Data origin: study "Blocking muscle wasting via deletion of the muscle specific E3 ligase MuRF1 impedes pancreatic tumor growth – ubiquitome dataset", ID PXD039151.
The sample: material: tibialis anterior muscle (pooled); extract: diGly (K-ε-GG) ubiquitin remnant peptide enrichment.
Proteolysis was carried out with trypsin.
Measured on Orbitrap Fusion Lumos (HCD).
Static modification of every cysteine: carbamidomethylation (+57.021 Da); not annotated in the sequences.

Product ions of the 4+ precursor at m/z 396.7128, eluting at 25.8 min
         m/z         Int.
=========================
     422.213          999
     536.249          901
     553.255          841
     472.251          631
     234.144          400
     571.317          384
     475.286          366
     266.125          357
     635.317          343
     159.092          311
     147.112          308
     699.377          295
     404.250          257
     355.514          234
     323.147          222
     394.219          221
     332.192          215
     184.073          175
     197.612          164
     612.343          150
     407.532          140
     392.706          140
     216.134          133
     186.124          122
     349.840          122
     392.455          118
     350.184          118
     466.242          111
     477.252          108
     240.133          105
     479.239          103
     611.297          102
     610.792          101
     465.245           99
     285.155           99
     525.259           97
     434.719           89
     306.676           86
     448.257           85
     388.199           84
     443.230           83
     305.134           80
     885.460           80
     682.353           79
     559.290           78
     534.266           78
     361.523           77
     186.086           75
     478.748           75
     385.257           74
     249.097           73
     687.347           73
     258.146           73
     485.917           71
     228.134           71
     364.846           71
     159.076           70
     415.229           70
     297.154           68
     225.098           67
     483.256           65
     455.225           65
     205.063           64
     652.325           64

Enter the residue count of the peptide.
Its length is 15 residues.

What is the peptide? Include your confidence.
KGKGEQAWSHAGISK
Reliability: firm, 99%

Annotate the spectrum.
147.112: y1 | 159.092: Imm-W | 186.124: b2 | 216.134: y2-H2O | 234.144: y2 | 240.133: internal-GIS-H2O | 258.146: internal-GIS | 266.125: internal-HAG | 306.676: y6++ | 392.455: prec-NH3++++ | 392.706: prec-NH3++++ isotope | 404.250: y4 | 434.719: b8-NH3++ | 443.230: b8++ | 475.286: y5 | 478.748: y9++ | 483.256: b5-NH3 | 485.917: y14+++ | 534.266: y10-NH3++ | 610.792: b12-NH3++ | 611.297: b12-NH3++ isotope | 612.343: y6 | 682.353: b7-NH3 | 699.377: b7 | 885.460: b8

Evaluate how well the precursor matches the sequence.
The deviation from the calculated m/z of 396.7127 is +0.3 ppm.

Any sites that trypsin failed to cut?
After K1 and K3; 2 in total.

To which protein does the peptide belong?
Titin (Ttn, A2ASS6), residues 29291 to 29305.